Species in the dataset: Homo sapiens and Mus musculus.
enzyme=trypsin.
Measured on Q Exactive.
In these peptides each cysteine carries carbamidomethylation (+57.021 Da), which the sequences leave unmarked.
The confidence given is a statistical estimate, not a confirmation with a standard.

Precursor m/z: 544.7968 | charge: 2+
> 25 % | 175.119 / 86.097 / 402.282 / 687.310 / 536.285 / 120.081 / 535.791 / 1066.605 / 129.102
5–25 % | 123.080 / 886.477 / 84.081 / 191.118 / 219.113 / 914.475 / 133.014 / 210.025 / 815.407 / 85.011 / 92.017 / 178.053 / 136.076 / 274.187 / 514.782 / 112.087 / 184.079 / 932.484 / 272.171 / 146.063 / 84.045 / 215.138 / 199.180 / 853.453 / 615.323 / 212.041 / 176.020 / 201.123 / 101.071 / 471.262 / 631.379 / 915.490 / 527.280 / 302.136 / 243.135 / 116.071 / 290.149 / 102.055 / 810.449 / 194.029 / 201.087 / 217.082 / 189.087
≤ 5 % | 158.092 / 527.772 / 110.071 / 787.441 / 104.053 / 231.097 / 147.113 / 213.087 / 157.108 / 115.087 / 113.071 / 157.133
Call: FAAFIDKVR plus a sodium ion in place of a proton (+21.982 Da), site not determined [good, 90%]
Measured neutral mass: 1087.579 Da
Matched peaks:
mz,ion
175.119,y1+ +R
274.187,y2+ +V
402.282,y3+ +K
471.262,y8++
219.113,b2+ +FA
290.149,b3+ +A
687.310,b6+ +FID(+21.98)
815.407,b7+ +K
914.475,b8+ +V
157.108,y1-H2O+
158.092,y1-NH3+
853.453,y7-NH3+
191.118,a2+
886.477,a8+
535.791,precursor-H2O++
536.285,precursor-NH3++
84.081,imm(K-NH3)
86.097,imm(L/I)
112.087,imm(R-NH3)
120.081,imm(F)